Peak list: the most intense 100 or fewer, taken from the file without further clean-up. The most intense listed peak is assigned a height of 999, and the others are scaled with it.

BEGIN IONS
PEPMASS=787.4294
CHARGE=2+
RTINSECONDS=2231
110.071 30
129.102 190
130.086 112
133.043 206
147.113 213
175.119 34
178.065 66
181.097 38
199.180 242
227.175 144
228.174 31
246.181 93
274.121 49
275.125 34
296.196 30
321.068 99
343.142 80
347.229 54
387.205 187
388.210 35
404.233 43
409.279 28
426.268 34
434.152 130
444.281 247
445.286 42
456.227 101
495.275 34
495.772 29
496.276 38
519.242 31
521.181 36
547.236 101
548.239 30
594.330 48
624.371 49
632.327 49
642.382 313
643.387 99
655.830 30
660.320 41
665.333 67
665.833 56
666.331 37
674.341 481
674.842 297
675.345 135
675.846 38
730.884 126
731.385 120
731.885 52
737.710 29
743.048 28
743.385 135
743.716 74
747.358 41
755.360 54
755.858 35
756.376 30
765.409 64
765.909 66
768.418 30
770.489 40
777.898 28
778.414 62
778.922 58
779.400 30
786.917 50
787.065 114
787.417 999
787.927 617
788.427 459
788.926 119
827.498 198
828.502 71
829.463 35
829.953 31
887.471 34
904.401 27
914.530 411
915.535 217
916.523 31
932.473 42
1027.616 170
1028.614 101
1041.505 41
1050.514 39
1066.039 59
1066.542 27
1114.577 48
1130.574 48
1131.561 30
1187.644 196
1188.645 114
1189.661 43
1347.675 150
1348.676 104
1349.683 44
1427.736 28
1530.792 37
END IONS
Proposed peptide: LLC(+57.02)C(+57.02)LSGKPTPTVK 0.99
Mods: carbamidomethylation on C3 and carbamidomethylation on C4; Chemical formula: C68H120N18O20S2; Calculated monoisotopic mass: 1572.8368 Da; Precursor error: +4.7 ppm; Bond coverage: 11 of 13; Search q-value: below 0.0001; Residues the ladder does not order: G7-K8, P9-T10
Peak annotations: 147.113 = y1 +K | 246.181 = y2 +V | 347.229 = y3 +T | 444.281 = y4 +P | 642.382 = y6 +PT | 827.498 = y8 +GK | 914.530 = y9 +S | 1027.616 = y10 +L | 1187.644 = y11 +C(+57.02) | 594.330 = y11²⁺ | 1347.675 = y12 +C(+57.02) | 674.341 = y12²⁺ | 730.884 = y13²⁺ +L | 227.175 = b2 +LL | 387.205 = b3 +C(+57.02) | 547.236 = b4 +C(+57.02) | 660.320 = b5 +L | 747.358 = b6 +S | 932.473 = b8 +GK | 1130.574 = b10 +PT | 1427.736 = b13 +PTV | 129.102 = y1-H2O | 130.086 = y1-NH3 | 426.268 = y4-H2O | 624.371 = y6-H2O | 665.333 = y12-H2O²⁺ | 655.830 = b12-H2O²⁺ | 199.180 = a2 | 519.242 = a4 | 632.327 = a5 | 778.414 = prec-H2O²⁺ | 274.121 = internal LC(+57.02) | 321.068 = internal C(+57.02)C(+57.02) | 434.152 = internal LC(+57.02)C(+57.02) | 496.276 = internal PTPTV | 521.181 = internal C(+57.02)C(+57.02)LS | 133.043 = C(cam) immonium | 388.210 = b3 iso1 | 445.286 = y4 iso1 | 548.239 = b4 iso1 | 643.387 = y6 iso1 | 665.833 = y12-H2O²⁺ iso1 | 666.331 = y12-H2O²⁺ iso2 | 674.842 = y12²⁺ iso1 | 675.345 = y12²⁺ iso2 | 675.846 = y12²⁺ iso3 | 731.385 = y13²⁺ iso1 | 731.885 = y13²⁺ iso2 | 778.922 = prec-H2O²⁺ iso1 | 828.502 = y8 iso1 | 915.535 = y9 iso1 | 1028.614 = y10 iso1 | 1188.645 = y11 iso1 | 1348.676 = y12 iso1 | 1349.683 = y12 iso2

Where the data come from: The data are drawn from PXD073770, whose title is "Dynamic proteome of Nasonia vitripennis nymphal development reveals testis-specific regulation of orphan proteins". Derived from Nasonia vitripennis. Digestion: trypsin. Instrument used: Q Exactive HF.